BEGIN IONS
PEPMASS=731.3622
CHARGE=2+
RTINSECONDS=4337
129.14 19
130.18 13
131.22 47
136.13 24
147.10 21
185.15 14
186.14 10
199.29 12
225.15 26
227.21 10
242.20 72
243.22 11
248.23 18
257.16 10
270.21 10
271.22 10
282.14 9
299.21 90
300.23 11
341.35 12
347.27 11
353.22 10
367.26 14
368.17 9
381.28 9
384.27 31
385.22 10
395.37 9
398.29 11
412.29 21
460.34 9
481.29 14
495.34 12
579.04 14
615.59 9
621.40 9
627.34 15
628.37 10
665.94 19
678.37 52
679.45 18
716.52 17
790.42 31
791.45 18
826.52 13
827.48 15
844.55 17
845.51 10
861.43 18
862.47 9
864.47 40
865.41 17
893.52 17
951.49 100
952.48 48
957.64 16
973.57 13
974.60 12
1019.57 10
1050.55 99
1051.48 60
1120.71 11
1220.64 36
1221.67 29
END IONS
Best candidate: LQGIVSWGS[+27.9949]GCAQK (0.25)
Annotation:
951.49 y(9)
1050.55 y(10)
299.21 b(3)
242.20 b(2)
1051.48 y(10)+i
678.37 y(7)
952.48 y(9)+i
864.47 y(8)
1220.64 y(12)
384.27 a(4)
1221.67 y(12)+i
225.15 b(2)-NH3
412.29 b(4)
147.10 y(1)
129.14 y(1)-H2O
679.45 y(7)+i
865.41 y(8)+i
257.16 y(2)-H2O
395.37 b(4)-NH3
621.40 y(6)
282.14 b(3)-NH3

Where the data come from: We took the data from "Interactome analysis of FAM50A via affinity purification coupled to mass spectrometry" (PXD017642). Sample species: Homo sapiens. Sample details: strain: HEK-293T/17; material: cells, whole-cell extract; extract: streptavidin affinity purification, on-bead tryptic digest. The protein sample was treated with trypsin for digestion. Fragmentation: HCD; instrument: Orbitrap Fusion. MS2 resolution: low (0.5 m/z tolerance).